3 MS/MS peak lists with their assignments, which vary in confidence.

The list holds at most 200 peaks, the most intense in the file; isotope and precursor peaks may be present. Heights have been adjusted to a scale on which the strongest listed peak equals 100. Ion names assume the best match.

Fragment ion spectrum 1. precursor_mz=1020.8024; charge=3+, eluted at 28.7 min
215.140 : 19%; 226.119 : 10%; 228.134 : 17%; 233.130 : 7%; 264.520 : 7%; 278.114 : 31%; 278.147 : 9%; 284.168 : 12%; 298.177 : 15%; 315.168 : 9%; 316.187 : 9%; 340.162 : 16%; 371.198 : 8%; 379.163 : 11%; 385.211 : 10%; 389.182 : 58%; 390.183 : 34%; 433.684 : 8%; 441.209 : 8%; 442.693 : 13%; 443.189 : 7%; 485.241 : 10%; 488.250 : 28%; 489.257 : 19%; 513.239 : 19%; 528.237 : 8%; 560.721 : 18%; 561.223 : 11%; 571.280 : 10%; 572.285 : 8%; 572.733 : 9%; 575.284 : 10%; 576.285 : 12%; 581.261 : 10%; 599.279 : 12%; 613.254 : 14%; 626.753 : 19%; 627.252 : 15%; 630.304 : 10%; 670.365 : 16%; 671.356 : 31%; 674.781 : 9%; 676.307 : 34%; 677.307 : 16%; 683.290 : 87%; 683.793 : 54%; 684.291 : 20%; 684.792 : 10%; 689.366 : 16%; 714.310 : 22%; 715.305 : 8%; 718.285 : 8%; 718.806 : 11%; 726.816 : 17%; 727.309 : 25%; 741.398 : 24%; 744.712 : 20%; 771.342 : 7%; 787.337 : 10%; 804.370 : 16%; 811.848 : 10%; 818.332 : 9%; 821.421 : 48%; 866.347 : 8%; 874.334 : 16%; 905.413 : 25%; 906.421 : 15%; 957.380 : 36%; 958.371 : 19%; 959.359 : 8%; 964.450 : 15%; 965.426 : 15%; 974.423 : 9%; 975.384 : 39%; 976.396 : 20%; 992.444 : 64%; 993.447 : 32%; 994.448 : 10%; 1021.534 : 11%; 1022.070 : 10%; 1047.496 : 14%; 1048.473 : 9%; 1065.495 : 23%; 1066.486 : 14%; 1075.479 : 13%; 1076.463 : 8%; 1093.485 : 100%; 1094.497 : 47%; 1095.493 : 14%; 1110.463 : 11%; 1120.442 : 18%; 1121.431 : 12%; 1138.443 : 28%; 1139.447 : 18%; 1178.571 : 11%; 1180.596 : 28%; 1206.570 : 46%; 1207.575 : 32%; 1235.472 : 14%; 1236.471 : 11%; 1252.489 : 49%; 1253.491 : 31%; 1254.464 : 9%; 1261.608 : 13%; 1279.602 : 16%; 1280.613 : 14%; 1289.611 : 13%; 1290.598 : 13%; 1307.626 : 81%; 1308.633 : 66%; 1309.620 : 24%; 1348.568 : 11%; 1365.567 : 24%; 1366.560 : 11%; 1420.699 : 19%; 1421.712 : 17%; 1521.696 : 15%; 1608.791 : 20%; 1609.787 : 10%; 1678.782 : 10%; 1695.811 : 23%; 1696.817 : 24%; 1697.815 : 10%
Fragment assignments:
513.24	y4
676.31	y5
804.37	y6
905.41	y7
992.44	y8
1093.49	y9
1206.57	y10
1307.63	y11
1420.70	y12
1608.79	y14
1695.81	y15
441.21	b4
528.24	b5
599.28	b6
714.31	b7
874.33	b8
975.38	b9
1138.44	b10
1252.49	b11
1365.57	b12
787.34	y6-NH3
974.42	y8-H2O
1075.48	y9-H2O
1076.46	y9-NH3
1289.61	y11-H2O
1290.60	y11-NH3
1678.78	y15-NH3
581.26	b6-H2O
957.38	b9-H2O
958.37	b9-NH3
1120.44	b10-H2O
1121.43	b10-NH3
1235.47	b11-NH3
1348.57	b12-NH3
571.28	a6
215.14	int(TL)
226.12	int(PQ)
228.13	int(NL)
278.11	int(YN)
298.18	int(TLT-H2O)
315.17	int(NLS)
316.19	int(TLT)
340.16	int(PQN)
379.16	int(TYN)
613.25	int(PQNSAD)
677.31	y5 iso1
906.42	y7 iso1
976.40	b9 iso1
993.45	y8 iso1
994.45	y8 iso2
1094.50	y9 iso1
1095.49	y9 iso2
1139.45	b10 iso1
1207.58	y10 iso1
1236.47	b11-NH3 iso1
1253.49	b11 iso1
1308.63	y11 iso1
1366.56	b12 iso1
1421.71	y12 iso1
1609.79	y14 iso1
1696.82	y15 iso1
1697.82	y15 iso2
Peptide: TPQNSADC[Carbamidomethyl]TYNLSSTLTLTSTQYNSHK[Formyl]
Chance of being right: 0.65
Alternatives: TPQNSADC[Carbamidomethyl]TYNLSSTLTLTSTQYNS[Formyl]HK - 0.15; PTQNSADC[Carbamidomethyl]TYNLSSTLTLTSTQYNS[Formyl]HK - 0.10
Neutral mass: 3059.385 Da

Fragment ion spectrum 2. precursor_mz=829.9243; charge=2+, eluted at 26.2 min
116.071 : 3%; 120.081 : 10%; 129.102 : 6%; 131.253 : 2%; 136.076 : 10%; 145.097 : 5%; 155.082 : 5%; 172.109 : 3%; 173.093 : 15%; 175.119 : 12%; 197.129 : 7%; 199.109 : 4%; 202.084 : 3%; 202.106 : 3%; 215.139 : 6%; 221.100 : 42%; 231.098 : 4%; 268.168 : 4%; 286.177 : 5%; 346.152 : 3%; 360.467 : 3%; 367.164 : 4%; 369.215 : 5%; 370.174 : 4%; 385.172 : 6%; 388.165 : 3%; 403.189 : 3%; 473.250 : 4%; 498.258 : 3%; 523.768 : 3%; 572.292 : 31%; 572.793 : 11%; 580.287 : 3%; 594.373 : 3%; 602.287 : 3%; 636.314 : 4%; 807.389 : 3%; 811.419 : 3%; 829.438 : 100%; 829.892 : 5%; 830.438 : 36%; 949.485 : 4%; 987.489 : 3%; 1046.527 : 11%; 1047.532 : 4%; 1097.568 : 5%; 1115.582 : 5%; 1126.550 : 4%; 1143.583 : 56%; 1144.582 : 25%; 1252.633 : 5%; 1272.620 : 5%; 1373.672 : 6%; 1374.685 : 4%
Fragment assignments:
175.12	y1
473.25	y4
636.31	y5
949.49	y8
1046.53	y9
523.77	y9^2
1143.58	y10
572.29	y10^2
1272.62	y11
1373.67	y12
173.09	b2
286.18	b3
1126.55	y10-NH3
155.08	b2-H2O
268.17	b3-H2O
369.22	b4-H2O
498.26	b5-H2O
145.10	a2
197.13	int(LT-H2O)
215.14	int(LT)
231.10	int(TE)
136.08	imm. Y
572.79	y10^2 iso1
1047.53	y9 iso1
1144.58	y10 iso1
1374.69	y12 iso1
Peptide: TALTEPPT[Formyl]LAYSPNR
Chance of being right: 0.80
Neutral mass: 1657.834 Da

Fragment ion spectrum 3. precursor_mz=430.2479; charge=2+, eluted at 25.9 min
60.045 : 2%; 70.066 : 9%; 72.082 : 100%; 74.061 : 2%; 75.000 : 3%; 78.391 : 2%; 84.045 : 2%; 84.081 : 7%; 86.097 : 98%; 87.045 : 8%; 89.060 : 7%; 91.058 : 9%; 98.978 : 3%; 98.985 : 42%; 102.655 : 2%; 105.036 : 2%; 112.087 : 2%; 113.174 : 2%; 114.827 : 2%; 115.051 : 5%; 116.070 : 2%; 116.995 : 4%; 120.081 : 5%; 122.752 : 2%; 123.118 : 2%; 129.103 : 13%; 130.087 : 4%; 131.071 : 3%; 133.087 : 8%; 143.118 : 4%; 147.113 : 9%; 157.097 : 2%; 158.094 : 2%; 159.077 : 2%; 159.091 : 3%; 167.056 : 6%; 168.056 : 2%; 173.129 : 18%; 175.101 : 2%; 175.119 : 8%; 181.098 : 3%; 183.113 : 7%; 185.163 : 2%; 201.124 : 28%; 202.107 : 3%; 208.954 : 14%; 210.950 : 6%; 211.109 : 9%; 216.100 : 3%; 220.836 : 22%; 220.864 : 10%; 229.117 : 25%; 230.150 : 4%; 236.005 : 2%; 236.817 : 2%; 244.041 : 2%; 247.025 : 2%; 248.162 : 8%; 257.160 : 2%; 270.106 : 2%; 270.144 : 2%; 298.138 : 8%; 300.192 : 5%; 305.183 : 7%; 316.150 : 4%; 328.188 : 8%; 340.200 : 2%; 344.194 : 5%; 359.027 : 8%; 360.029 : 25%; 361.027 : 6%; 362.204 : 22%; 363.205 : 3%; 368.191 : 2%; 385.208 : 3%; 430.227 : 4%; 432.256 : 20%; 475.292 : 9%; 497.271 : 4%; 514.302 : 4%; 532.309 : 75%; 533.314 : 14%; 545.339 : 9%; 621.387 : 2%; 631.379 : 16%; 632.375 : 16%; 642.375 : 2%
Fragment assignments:
147.11	y1
248.16	y2
305.18	y3
362.20	y4
475.29	y5
532.31	y6
631.38	y7
229.12	b2
328.19	b3
385.21	b4
129.10	y1-H2O
130.09	y1-NH3
230.15	y2-H2O
344.19	y4-H2O
514.30	y6-H2O
211.11	b2-H2O
201.12	a2
300.19	a3
115.05	int(GG)
157.10	int(VG)
159.08	int(GT)
216.10	int(GGT)
60.05	imm. S
72.08	imm. V
74.06	imm. T
84.08	imm. K-NH3
86.10	imm. L/I
363.21	y4 iso1
533.31	y6 iso1
Peptide: [Formyl]-SLVGLGGTK
Chance of being right: 0.80
Alternatives: S[Formyl]LVGLGGTK - 0.10
Species: Homo sapiens; Neutral mass: 858.481 Da

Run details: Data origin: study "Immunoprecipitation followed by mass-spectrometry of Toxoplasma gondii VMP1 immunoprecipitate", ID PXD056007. Taxonomy: Toxoplasma gondii RH. The proteins were cleaved with trypsin. Peptides were fragmented with HCD and the spectra were recorded on Q Exactive HF.